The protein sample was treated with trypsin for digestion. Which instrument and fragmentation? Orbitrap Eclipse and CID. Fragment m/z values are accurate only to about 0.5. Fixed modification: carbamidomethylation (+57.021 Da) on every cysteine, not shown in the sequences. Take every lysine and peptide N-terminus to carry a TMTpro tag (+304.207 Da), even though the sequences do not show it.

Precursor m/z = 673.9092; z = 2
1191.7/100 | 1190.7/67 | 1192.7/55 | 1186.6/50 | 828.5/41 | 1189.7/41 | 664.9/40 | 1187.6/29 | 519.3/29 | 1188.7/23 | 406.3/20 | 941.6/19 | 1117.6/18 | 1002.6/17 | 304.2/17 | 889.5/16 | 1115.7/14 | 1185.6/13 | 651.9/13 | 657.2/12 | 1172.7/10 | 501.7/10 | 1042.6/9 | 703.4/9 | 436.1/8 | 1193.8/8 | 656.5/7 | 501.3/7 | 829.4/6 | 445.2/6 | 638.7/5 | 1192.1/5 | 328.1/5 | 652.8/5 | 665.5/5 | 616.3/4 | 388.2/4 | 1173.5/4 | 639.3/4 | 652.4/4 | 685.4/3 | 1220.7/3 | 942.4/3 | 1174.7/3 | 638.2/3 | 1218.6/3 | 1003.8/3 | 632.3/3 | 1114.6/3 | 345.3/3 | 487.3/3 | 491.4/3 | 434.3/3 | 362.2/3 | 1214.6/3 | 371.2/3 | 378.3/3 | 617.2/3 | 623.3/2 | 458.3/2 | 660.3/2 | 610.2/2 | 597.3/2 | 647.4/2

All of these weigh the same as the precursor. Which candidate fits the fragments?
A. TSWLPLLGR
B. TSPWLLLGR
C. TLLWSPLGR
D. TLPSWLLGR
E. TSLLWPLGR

D = TLPSWLLGR. Totals of matched b and y ions: 8 for A, 8 for B, 9 for C, 12 for D and 7 for E.

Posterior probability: 99%
Marked peaks: 328.1 [y3-17], 345.3 [y3], 378.3 [a1], 406.3 [b1], 458.3 [y4], 491.4 [a2], 501.3 [b2-18], 519.3 [b2], 616.3 [b3], 664.9 [precursor-18^2], 685.4 [b4-18], 703.4 [b4], 828.5 [y7], 829.4 [y7 M+1], 889.5 [b5], 941.6 [y8], 942.4 [y8 M+1], 1002.6 [b6], 1003.8 [b6 M+1], 1115.7 [b7], 1172.7 [b8], 1173.5 [b8 M+1]